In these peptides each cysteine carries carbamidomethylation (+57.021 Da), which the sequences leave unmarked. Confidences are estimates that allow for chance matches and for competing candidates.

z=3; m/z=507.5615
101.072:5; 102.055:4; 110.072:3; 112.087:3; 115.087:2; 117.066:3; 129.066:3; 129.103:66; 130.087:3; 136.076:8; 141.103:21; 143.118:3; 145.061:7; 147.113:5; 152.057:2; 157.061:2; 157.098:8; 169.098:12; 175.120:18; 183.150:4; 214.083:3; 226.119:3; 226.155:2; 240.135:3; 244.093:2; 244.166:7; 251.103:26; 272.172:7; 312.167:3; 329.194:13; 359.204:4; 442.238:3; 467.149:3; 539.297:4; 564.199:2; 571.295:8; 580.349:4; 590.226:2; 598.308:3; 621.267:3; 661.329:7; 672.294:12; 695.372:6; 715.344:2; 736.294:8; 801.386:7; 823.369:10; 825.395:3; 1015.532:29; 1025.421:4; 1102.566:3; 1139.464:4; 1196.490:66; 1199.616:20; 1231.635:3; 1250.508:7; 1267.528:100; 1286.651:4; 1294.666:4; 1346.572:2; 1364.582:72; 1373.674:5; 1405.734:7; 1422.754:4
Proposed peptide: GVPAGNSDTEGGQPGR with a sodium ion in place of a proton (+21.982 Da) (unlocalised)
Est. probability: 0.90
Not ruled out: none close
Protein match: Apoptotic chromatin condensation inducer in the nucleus (ACIN1, Q9UKV3); Residues: 832-847; Organism: Homo sapiens; Measured neutral mass: 1519.663 Da
Annotated peaks:
101.072:5 imm. Q; 102.055:4 imm. E; 110.072:3 unassigned; 112.087:3 imm. R-NH3; 115.087:2 unassigned; 117.066:3 unassigned; 129.066:3 int(AG); 129.103:66 a2; 130.087:3 unassigned; 136.076:8 unassigned; 141.103:21 int(PA-CO); 143.118:3 unassigned; 145.061:7 unassigned; 147.113:5 unassigned; 152.057:2 unassigned; 157.061:2 unassigned; 157.098:8 b2; 169.098:12 int(PA); 175.120:18 y1; 183.150:4 unassigned; 214.083:3 unassigned; 226.119:3 int(QP); 226.155:2 a3; 240.135:3 unassigned; 244.093:2 int(EGG); 244.166:7 unassigned; 251.103:26 unassigned; 272.172:7 unassigned; 312.167:3 y3-NH3; 329.194:13 y3; 359.204:4 unassigned; 442.238:3 unassigned; 467.149:3 unassigned; 539.297:4 unassigned; 564.199:2 int(PAGNSD(+21.98)); 571.295:8 y6; 580.349:4 unassigned; 590.226:2 unassigned; 598.308:3 unassigned; 621.267:3 unassigned; 661.329:7 unassigned; 672.294:12 unassigned; 695.372:6 unassigned; 715.344:2 unassigned; 736.294:8 unassigned; 801.386:7 y8; 823.369:10 unassigned; 825.395:3 unassigned; 1015.532:29 unassigned; 1025.421:4 y10; 1102.566:3 unassigned; 1139.464:4 y11; 1196.490:66 y12; 1199.616:20 unassigned; 1231.635:3 unassigned; 1250.508:7 y13-NH3; 1267.528:100 y13; 1286.651:4 unassigned; 1294.666:4 unassigned; 1346.572:2 b15; 1364.582:72 y14; 1373.674:5 unassigned; 1405.734:7 unassigned; 1422.754:4 unassigned

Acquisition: Derived from Homo sapiens. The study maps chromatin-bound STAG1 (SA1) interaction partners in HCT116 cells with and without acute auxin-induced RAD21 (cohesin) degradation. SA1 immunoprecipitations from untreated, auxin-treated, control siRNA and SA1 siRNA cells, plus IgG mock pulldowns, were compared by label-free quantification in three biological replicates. Recorded for this sample: strain: HCT116 RAD21-mAID-mClover OsTIR1; material: chromatin-bound protein immunoprecipitate. Proteolysis: trypsin. The spectra were recorded on Q Exactive. Processing: isotope clusters collapsed and converted to charge 1; other peaks left as measured.